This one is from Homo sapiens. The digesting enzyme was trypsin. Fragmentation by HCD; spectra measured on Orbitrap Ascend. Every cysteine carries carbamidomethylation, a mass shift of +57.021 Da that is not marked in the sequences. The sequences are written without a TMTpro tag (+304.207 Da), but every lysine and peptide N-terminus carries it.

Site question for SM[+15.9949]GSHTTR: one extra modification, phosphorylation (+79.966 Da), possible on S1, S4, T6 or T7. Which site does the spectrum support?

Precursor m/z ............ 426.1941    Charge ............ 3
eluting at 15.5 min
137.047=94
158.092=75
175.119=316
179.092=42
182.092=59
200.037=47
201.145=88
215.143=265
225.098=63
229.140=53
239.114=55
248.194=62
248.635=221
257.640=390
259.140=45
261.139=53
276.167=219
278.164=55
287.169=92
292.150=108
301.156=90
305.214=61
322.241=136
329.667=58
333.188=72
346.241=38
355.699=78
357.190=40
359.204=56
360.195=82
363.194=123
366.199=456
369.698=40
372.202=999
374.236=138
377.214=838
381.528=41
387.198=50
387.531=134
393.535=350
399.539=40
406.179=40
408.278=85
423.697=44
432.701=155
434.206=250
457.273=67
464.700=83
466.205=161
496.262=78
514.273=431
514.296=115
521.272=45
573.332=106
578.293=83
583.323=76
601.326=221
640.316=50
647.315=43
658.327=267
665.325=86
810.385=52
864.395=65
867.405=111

Modification at S1 explains y5++ at 301.156, y6++ at 329.667 and y6 at 658.327; modification at S4 does not. The ions y4++ at 257.640, y3 at 377.214 and y4 at 514.273 fit S1 and not T6. The ions y4++ at 257.640, y3 at 377.214 and y4 at 514.273 fit S1 and not T7. Answer: S1 (S[+79.9663]M[+15.9949]GSHTTR).

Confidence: 99%
Matched peaks:
377.214 → y3
514.273 → y4
257.640 → y4++
393.535 → p-H3PO4+++
175.119 → y1
658.327 → y6
248.635 → y4-H2O++
276.167 → y2
292.150 → y5-H2O++
301.156 → y5++
665.325 → b4-H3PO4
578.293 → b3-H3PO4
496.262 → y4-H2O
158.092 → y1-NH3
225.098 → internal-SH
305.214 → intact tag
329.667 → y6++
359.204 → y3-H2O
239.114 → internal-HT
640.316 → y6-H2O
259.140 → y2-NH3
521.272 → b2-H3PO4